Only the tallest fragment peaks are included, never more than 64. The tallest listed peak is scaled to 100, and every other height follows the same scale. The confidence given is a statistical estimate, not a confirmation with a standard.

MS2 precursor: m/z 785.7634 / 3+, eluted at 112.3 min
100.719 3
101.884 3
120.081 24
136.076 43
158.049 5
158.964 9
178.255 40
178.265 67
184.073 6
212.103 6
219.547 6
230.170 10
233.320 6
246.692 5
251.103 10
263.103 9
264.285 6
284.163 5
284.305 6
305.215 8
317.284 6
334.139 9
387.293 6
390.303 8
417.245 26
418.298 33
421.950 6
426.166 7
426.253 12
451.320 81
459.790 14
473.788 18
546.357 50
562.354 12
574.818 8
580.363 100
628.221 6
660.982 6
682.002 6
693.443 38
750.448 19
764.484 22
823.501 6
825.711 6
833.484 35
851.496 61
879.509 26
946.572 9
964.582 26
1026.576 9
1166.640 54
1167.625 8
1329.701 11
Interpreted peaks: y1 451.320; y2 580.363; y3 693.443; y4 764.484; y5 879.509; y6 1026.576; b1 418.298; b2 546.357; b4 750.448; b5 851.496; b6 964.582; b8 1166.640; b9 1329.701; y2-H2O 562.354; b5-H2O 833.484; b6-H2O 946.572; a1 390.303; a5 823.501; int. FD 263.103; int. FDA 334.139; int. DYF 426.166; Imm-F 120.081; Imm-Y 136.076; cleaved tag 305.215
Ranking:
1) [TMTpro]-IQFGTLSDYFDALEK[TMTpro] (99%)
Chemical formula: C97[13C]14H169N19[15N]4O32
Theoretical neutral mass: 2354.2655 Da
Error: +1.2 ppm
Bonds covered: 12 of 14
Source protein: Alpha-mannosidase 2 (Man2a1, P27046)
Residues: 458-472
Protein's organism: Mus musculus
Observed mass: 2354.268 Da
Stretches of unproven order: F3-G4, S7-D8

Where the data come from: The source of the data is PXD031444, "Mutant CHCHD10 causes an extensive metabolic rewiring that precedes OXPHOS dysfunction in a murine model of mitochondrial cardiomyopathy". The sample analysed here came from Mus musculus. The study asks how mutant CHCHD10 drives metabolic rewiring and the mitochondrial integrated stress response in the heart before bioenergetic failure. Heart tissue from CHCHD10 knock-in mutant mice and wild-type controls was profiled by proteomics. Sample conditions: material: heart. The protease here was trypsin. Acquisition details: instrument Orbitrap Fusion Lumos, fragmentation HCD.